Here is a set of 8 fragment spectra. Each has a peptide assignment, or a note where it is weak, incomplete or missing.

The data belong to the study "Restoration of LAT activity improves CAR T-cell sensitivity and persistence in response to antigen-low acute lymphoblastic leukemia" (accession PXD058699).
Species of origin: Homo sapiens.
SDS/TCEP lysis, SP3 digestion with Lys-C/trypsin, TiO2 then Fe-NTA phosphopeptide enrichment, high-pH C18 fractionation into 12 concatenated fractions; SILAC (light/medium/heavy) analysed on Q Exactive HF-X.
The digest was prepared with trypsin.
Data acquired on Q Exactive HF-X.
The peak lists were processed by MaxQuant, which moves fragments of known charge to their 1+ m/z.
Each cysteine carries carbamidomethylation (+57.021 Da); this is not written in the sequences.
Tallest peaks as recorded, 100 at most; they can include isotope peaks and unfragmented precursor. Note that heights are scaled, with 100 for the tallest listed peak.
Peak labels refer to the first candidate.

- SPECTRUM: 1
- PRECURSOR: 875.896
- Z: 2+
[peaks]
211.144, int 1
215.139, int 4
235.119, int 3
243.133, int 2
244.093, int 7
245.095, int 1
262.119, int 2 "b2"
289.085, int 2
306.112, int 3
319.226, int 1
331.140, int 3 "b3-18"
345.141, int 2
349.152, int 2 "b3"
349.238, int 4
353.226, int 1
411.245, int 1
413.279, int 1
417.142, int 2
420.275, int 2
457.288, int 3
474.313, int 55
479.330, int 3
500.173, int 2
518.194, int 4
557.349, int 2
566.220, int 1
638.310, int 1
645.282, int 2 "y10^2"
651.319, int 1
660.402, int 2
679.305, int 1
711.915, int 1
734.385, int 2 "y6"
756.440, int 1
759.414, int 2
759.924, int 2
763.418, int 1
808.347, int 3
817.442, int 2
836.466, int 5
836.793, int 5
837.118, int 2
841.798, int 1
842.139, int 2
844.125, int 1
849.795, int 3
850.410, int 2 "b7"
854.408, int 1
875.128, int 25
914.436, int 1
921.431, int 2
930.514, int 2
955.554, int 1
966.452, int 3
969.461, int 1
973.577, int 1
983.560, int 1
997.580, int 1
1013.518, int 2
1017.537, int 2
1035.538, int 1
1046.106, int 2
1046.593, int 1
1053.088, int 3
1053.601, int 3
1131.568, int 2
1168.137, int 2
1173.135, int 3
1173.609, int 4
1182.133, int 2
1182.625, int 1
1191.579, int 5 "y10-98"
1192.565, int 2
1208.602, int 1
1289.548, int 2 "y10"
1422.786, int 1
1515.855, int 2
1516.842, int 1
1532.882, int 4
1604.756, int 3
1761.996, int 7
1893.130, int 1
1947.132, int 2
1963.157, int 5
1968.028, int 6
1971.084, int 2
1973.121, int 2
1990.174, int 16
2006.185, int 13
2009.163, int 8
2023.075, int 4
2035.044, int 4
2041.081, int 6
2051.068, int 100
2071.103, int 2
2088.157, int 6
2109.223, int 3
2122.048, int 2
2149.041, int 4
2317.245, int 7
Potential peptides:
#1 FNSLPQYS[+79.9663]PVTFDR, strong, 90%

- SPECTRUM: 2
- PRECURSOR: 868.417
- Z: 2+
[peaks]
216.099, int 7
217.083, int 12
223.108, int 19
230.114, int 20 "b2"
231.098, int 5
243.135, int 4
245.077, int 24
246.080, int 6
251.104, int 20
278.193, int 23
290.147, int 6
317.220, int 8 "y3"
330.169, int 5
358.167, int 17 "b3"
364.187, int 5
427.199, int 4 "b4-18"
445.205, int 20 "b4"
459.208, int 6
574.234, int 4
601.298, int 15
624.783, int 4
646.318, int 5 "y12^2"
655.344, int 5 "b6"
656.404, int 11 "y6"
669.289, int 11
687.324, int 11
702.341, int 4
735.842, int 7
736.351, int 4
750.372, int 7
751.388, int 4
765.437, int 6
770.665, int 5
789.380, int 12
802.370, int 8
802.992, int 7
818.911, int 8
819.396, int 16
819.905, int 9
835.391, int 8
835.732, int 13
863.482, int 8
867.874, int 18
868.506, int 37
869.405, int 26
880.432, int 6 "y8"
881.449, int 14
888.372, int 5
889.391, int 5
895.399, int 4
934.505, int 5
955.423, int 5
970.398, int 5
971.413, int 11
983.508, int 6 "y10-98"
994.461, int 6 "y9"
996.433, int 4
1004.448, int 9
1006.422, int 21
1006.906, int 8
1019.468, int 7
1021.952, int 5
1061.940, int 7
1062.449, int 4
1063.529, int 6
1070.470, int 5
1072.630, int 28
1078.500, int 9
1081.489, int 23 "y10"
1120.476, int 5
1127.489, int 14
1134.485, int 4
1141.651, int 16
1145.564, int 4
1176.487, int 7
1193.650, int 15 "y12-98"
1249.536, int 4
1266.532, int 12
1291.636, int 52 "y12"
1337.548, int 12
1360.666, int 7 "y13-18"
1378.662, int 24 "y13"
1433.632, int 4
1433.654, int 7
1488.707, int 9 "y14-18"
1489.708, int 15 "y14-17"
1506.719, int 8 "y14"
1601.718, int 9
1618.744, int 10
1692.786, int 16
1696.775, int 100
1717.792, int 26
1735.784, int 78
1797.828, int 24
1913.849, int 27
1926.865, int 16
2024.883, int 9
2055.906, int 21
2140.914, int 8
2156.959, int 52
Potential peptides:
#1 TQQSPISNGS[+79.9663]PELGIK, very strong, 99%

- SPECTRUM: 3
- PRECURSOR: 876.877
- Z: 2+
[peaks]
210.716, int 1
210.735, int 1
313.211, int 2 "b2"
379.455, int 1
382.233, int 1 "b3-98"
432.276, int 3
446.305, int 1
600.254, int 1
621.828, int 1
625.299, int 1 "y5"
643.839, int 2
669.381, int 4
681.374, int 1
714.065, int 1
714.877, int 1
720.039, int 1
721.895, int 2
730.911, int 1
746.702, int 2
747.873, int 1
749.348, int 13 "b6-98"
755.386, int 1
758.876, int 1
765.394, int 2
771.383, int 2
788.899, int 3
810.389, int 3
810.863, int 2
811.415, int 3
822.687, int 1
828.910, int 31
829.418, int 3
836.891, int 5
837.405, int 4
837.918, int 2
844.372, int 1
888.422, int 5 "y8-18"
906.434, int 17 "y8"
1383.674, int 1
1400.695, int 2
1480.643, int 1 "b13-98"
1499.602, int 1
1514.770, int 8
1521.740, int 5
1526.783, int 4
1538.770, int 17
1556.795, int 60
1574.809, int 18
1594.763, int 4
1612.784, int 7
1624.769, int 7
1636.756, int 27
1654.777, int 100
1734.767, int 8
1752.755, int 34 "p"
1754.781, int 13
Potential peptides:
#1 RRS[+79.9663]SLS[+79.9663]PPSSAYER, very weak, 30%
#2 RRSS[+79.9663]LS[+79.9663]PPSSAYER, very weak, 20%
The doubt is over which residue is modified.

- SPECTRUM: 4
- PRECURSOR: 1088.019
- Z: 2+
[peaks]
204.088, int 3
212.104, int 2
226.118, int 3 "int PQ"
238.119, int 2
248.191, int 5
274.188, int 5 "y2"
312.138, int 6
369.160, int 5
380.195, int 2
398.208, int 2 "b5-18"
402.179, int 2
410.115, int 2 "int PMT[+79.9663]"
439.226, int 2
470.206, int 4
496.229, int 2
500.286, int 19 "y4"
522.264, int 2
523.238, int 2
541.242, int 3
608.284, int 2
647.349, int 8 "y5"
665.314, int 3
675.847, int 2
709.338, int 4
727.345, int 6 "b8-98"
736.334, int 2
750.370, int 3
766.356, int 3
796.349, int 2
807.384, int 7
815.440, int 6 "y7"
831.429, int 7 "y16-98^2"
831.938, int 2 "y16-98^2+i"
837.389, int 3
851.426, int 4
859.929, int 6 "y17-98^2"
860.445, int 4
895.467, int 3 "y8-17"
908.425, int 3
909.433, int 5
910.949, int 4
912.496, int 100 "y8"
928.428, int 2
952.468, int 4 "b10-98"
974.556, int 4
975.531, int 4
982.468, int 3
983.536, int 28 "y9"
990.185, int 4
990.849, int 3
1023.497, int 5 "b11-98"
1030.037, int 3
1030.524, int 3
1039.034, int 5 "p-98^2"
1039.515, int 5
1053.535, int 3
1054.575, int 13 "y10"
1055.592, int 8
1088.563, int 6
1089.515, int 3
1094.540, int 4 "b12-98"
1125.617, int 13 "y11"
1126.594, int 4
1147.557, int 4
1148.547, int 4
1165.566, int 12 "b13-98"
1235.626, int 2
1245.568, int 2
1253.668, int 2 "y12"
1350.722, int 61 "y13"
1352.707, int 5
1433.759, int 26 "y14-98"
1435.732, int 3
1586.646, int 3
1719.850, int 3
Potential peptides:
#1 SVATGPMT[+79.9663]PQAAAPPAFPEVR, very strong, 99%

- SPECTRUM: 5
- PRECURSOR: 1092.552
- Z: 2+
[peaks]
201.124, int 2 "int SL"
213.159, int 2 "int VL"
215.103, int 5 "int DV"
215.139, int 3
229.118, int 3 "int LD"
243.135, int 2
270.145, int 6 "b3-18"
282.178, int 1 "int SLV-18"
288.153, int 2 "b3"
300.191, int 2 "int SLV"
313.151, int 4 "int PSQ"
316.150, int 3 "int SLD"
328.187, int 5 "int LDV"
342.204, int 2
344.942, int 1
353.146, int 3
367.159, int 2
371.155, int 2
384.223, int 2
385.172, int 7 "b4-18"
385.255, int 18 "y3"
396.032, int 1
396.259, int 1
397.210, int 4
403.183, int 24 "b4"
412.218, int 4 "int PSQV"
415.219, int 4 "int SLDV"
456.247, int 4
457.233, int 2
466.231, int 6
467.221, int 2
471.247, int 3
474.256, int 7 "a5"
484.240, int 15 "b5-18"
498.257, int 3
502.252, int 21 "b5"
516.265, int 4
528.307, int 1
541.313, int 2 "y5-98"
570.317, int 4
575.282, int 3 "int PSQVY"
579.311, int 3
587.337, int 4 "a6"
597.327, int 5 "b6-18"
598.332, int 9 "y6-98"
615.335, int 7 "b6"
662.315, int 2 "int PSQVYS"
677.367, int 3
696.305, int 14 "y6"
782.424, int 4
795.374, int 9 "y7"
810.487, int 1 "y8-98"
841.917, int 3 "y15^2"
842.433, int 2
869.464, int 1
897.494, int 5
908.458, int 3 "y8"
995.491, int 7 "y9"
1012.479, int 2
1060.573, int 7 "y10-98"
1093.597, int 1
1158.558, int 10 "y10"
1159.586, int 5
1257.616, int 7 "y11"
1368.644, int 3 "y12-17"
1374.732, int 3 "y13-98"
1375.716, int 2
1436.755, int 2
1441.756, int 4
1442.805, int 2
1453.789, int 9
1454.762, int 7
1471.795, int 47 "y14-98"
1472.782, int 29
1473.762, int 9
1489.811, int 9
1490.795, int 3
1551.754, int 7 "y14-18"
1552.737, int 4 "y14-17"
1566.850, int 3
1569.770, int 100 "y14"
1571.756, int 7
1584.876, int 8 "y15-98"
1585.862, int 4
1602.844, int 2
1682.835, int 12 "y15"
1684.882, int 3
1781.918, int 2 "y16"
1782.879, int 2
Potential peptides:
#1 SSLDVLPSQVYSLVGSS[+79.9663]PLR, strong, 90%
#2 SSLDVLPSQVYSLVGS[+79.9663]SPLR, very weak, 10%
The doubt is over which residue is modified.

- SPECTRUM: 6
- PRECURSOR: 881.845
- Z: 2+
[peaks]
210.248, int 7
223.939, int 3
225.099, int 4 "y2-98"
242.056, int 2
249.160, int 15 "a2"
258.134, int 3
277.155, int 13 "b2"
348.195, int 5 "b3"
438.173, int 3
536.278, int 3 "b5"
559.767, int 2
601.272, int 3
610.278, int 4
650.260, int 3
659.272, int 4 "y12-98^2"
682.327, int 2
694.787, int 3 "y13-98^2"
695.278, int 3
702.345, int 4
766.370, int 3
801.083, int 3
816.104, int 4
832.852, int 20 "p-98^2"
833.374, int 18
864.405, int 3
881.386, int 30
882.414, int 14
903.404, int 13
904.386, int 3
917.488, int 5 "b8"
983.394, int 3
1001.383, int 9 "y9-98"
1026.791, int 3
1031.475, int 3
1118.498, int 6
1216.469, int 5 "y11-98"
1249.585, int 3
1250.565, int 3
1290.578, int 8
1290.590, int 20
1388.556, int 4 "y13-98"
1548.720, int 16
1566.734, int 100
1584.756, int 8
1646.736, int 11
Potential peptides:
#1 YLATSQPRPDS[+79.9663]SGS[+79.9663]H, weak, 50%
#2 YLATSQPRPDSS[+79.9663]GS[+79.9663]H, very weak, 30%
#3 YLATSQPRPDS[+79.9663]S[+79.9663]GSH, very weak, 15%
The doubt is over which residue is modified.

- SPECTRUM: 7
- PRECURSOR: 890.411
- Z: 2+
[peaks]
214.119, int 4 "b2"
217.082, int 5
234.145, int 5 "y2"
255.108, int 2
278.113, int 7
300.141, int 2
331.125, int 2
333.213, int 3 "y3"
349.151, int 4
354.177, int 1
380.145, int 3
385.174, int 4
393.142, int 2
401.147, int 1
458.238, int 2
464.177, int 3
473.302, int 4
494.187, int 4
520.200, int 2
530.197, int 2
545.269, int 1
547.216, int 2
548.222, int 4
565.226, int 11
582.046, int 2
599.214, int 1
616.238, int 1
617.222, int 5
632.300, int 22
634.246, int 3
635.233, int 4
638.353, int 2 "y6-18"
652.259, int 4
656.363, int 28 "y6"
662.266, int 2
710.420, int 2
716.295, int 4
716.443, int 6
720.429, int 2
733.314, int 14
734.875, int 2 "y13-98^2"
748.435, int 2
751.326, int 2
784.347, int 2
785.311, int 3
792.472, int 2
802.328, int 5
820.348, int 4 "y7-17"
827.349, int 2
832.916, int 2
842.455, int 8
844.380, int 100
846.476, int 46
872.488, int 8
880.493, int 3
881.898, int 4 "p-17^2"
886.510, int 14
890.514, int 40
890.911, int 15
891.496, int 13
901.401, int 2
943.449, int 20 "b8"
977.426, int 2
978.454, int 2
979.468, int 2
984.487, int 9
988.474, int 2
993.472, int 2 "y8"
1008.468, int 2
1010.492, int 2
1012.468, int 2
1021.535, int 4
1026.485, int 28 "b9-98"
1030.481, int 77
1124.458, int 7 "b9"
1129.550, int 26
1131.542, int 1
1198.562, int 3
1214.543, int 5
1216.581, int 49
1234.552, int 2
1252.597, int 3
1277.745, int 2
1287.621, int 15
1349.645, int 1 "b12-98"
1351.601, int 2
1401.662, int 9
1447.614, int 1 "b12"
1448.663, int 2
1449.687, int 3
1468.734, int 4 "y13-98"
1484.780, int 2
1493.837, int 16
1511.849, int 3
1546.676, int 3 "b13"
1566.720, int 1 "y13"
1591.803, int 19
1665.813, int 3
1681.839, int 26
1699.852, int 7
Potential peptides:
#1 NVSEELDRT[+79.9663]PPEVSK, strong, 90%

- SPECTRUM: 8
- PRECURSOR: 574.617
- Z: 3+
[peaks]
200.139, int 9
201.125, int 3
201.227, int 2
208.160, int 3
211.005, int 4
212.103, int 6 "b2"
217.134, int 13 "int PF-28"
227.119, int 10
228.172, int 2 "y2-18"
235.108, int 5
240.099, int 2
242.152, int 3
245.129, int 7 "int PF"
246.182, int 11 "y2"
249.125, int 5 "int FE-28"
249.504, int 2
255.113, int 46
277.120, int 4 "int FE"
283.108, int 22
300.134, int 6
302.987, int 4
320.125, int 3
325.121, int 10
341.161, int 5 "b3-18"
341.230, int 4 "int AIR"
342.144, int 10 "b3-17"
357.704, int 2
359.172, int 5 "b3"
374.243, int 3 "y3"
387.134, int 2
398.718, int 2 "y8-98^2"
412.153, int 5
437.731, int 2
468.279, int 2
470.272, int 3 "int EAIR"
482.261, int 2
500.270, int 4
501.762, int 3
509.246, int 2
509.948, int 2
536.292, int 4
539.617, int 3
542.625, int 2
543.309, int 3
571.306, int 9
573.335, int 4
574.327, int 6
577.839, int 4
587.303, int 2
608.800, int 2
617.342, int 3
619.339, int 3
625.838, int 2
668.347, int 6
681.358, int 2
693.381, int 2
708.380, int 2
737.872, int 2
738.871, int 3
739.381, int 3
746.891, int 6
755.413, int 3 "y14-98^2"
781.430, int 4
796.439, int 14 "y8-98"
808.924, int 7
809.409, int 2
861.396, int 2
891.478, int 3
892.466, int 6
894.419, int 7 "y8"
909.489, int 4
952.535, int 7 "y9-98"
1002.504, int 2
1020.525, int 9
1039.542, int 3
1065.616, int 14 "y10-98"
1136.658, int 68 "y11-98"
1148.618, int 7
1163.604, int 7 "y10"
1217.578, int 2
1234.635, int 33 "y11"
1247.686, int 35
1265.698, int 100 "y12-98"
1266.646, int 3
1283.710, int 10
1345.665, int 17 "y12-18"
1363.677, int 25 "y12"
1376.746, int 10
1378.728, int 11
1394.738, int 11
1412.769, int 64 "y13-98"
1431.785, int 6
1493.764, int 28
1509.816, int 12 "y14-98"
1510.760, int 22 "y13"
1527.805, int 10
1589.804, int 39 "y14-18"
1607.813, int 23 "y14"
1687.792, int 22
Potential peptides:
#1 NPFEAIRPGS[+79.9663]AQQVK, very strong, 99%